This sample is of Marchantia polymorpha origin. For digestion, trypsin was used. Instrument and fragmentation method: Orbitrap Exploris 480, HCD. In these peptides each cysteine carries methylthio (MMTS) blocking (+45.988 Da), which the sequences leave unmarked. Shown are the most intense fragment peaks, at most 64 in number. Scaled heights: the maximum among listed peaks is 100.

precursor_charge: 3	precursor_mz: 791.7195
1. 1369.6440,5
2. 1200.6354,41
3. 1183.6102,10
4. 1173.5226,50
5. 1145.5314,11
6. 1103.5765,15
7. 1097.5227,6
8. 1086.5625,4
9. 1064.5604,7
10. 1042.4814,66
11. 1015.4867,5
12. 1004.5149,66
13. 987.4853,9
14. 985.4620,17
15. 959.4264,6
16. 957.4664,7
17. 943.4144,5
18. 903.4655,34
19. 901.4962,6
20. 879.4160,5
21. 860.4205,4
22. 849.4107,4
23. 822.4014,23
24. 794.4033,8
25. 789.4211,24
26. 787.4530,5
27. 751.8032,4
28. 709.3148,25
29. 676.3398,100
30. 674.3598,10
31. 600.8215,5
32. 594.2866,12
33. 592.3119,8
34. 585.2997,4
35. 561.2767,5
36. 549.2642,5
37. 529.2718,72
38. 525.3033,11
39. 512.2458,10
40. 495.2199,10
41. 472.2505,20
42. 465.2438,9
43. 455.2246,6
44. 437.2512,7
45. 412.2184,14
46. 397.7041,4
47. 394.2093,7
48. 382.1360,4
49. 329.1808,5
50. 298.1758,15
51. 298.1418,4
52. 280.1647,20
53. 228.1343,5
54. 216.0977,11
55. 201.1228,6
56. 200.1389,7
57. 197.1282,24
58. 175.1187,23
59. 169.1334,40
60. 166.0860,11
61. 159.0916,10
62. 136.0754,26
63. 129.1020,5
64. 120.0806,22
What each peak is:
* 175.1187 = y1 +R
* 472.2505 = y4 +PAE
* 529.2718 = y5 +G
* 676.3398 = y6 +F
* 789.4211 = y7 +L
* 903.4655 = y8 +N
* 1004.5149 = y9 +T
* 1103.5765 = y10 +V
* 1200.6354 = y11 +P
* 600.8215 = y11(2+)
* 465.2438 = b4
* 594.2866 = b5 +E
* 709.3148 = b6 +D
* 822.4014 = b7 +L
* 985.4620 = b8 +Y
* 1042.4814 = b9 +G
* 1173.5226 = b10 +M
* 1369.6440 = b12 +PV
* 849.4107 = b15(2+) +TNL
* 455.2246 = y4-NH3
* 512.2458 = y5-NH3
* 987.4853 = y9-NH3
* 1086.5625 = y10-NH3
* 1183.6102 = y11-NH3
* 592.3119 = y11-NH3(2+)
* 437.2512 = a4
* 794.4033 = a7
* 957.4664 = a8
* 1145.5314 = a10
* 169.1334 = internal PV-CO
* 197.1282 = internal PV
* 200.1389 = internal NL-CO
* 201.1228 = internal VT
* 216.0977 = internal TN
* 228.1343 = internal NL
* 280.1647 = internal PVT-H2O
* 298.1418 = internal PAE
* 298.1758 = internal PVT
* 329.1808 = internal TNL
* 382.1360 = internal HED
* 412.2184 = internal PVTN
* 495.2199 = internal DIHE
* 525.3033 = internal PVTNL
* 120.0806 = immonium F
* 136.0754 = immonium Y
Call: VDIHEDLYGMPVTNLFGPAER (confidence 99%)
Formula: C106H161N27O33S | Precursor mass error: -4.4 ppm | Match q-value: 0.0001 | Order not shown by the fragments: V1-H4, P18-E20